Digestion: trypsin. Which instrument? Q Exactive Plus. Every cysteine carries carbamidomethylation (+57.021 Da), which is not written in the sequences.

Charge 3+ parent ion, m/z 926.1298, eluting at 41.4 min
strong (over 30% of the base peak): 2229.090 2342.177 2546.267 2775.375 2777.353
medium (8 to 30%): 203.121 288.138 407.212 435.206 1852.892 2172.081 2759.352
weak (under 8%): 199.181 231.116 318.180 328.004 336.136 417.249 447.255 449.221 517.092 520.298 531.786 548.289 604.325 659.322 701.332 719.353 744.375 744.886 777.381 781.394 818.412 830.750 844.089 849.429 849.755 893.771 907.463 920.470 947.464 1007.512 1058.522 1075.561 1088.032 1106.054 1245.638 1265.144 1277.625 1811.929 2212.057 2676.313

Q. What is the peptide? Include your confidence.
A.
#1 VMGFIGGTSDRPAPISDKEVDAIMNR, 0.99

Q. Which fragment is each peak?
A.
y5 604.325
y6 719.353
y7 818.412
y8 947.464
y9 1075.561
y11 1277.625
y13(2+) 744.375
y16 1811.929
y18(2+) 1007.512
y20 2172.081
y21 2229.090
y22 2342.177
y24 2546.267
y24(3+) 849.429
b2 231.116
b3 288.138
b4 435.206
b5 548.289
y6-H2O 701.332
y9-NH3 1058.522
y21-NH3 2212.057
y21-H2O(2+) 1106.054
y24-NH3(2+) 1265.144
a2 203.121
a4 407.212
a5 520.298
internal-GFI 318.180
internal-MGF 336.136
internal-MGFI 449.221